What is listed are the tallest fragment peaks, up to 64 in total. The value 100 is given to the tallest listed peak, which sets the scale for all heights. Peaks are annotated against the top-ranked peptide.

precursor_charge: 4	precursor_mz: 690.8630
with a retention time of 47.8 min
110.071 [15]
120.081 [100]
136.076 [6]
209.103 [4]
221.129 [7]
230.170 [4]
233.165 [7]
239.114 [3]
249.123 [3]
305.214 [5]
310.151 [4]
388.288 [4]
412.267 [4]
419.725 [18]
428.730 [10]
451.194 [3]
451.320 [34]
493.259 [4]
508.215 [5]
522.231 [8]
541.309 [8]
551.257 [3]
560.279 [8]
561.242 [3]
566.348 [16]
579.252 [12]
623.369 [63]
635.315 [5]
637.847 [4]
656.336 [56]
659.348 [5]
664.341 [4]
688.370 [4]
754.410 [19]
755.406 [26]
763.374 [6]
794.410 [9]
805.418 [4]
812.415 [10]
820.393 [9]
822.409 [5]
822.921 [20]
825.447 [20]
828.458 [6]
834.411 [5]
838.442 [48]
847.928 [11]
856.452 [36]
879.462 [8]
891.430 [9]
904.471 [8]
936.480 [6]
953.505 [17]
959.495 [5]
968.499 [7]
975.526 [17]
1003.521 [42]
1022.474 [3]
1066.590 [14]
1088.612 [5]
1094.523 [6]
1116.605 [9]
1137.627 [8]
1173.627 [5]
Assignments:
| m/z | ion |
|---|---|
| 120.081 | Imm-F |
| 623.369 | y3 |
| 656.336 | b6 |
| 838.442 | b8-H2O |
| 1003.521 | b9 |
| 856.452 | b8 |
| 451.320 | y1 |
| 755.406 | b7 |
| 825.447 | y5 |
| 822.921 | y13++ |
| 754.410 | y4 |
| 419.725 | b8-H2O++ |
| 953.505 | y6 |
| 975.526 | a9 |
| 566.348 | y2 |
| 110.071 | Imm-H |
| 1066.590 | y7 |
| 847.928 | b16++ |
| 428.730 | b8++ |
| 812.415 | b15++ |
| 794.410 | y12++ |
| 1116.605 | b10 |
| 1137.627 | y8 |
| 522.231 | PDTHA internal |
| 541.309 | b5 |
| 904.471 | b17++ |
| 879.462 | y14++ |
| 221.129 | TF-CO internal |
| 968.499 | b18++ |
| 936.480 | y6-NH3 |
| 828.458 | a8 |
| 1173.627 | b11 |
| 1088.612 | a10 |
| 959.495 | b18-H2O++ |
| 635.315 | PDTHAI internal |
| 305.214 | tag ion |
| 493.259 | b9-H2O++ |
| 688.370 | y10++ |
| 209.103 | HA internal |
| 637.847 | y9++ |
| 310.151 | THA internal |
| 412.267 | b4 |
| 249.123 | TF internal |
| 451.194 | PDTH internal |
| 239.114 | TH internal |
Top hit: RLAAEDVTFIGPDTHAIQAMGDK[TMTpro]
Confidence: very high, 99%
Mass error: -0.3 ppm; Matched intensity: 87%; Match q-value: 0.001; Species: Mus musculus

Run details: Taxonomy: Mus musculus. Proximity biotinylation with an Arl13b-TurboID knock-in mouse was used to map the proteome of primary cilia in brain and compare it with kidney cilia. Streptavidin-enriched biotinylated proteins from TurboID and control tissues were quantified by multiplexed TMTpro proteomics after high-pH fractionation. Experimental condition: extract: streptavidin-enriched biotinylated proteins; fraction: fraction 3. Digestion: trypsin. Precursor fragmentation: HCD.